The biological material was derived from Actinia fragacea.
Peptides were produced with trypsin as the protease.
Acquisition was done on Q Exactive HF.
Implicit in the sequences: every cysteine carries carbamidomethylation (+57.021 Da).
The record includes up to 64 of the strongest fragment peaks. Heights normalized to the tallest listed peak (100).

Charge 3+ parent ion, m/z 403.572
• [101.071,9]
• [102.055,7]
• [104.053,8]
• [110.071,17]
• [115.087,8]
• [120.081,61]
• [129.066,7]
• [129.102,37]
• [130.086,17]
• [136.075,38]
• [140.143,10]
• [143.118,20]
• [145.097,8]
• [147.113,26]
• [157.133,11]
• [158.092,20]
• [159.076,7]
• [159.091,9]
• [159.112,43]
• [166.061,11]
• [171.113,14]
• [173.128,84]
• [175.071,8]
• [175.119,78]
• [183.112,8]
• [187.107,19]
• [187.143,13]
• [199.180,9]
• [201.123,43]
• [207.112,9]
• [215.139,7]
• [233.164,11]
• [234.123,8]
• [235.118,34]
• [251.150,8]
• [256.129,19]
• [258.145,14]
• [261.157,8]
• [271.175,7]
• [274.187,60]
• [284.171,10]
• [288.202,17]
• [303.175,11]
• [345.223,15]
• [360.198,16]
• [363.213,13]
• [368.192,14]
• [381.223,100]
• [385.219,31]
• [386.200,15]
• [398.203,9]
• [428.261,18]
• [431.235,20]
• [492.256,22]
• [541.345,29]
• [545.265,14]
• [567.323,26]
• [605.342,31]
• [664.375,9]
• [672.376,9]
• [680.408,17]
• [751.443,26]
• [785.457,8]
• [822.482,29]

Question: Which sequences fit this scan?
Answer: LSSVAALSVPHK (confidence 0.99)

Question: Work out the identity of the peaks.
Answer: 110.071: imm(H), 129.102: y1-H2O, 130.086: y1-NH3, 147.113: y1, 173.128: a2, 183.112: b2-H2O, 201.123: b2, 258.145: internal SVA, 284.171: y2, 363.213: y3-H2O, 381.223: y3, 567.323: y5, 680.408: y6, 751.443: y7, 822.482: y8